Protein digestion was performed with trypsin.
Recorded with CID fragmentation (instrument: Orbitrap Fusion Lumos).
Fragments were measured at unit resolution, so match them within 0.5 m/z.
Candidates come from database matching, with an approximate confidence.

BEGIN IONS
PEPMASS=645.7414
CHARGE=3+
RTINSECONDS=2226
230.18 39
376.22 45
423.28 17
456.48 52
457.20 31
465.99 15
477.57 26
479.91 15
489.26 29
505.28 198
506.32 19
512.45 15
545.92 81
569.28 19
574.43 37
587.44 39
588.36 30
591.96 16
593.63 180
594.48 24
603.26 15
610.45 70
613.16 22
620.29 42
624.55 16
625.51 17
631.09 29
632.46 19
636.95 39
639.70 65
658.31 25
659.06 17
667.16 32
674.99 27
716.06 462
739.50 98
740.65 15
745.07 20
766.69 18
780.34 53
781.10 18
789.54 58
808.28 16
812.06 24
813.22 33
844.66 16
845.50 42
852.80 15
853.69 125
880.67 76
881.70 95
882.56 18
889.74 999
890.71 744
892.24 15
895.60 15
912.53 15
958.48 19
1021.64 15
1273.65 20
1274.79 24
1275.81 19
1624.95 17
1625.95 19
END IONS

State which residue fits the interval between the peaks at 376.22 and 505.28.
A residue mass of 129.04, that of glutamate (E), matches the observed gap of 129.06.

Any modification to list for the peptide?
Yes: a TMT 6/10/11-plex tag on the N-terminus, a TMT 6/10/11-plex tag on K1, a TMT 6/10/11-plex tag on K5 and a TMT 6/10/11-plex tag on K8.

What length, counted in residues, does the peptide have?
8 residues long.

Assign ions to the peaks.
[(376.22, "y1 +K[+229.1629]"), (505.28, "y2 +E"), (620.29, "y3 +D"), (489.26, "y4 2+ +K[+229.1629]"), (545.92, "y5 2+ +I"), (610.45, "y6 2+ +E"), (674.99, "y7 2+ +E"), (587.44, "b1 +[+229.1629]-K[+229.1629]"), (845.50, "b3 +EE"), (658.31, "b5 2+ +IK[+229.1629]"), (716.06, "b6 2+ +D"), (780.34, "b7 2+ +E"), (639.70, "precursor-H2O 3+"), (506.32, "y2 isotope")]

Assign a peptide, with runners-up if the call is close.
[+229.1629]-K[+229.1629]EEIK[+229.1629]DEK[+229.1629], probability 99%

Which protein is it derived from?
Caldesmon (CALD1, Q05682), residues 460 to 467.

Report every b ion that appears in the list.
b1, b3, b5, b6 and b7.

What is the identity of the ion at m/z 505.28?
The ion observed at m/z 505.28 is y2. It represents the last 2 residues (EK), charge 1+.

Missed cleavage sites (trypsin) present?
It contains 2, located after K1 and K5.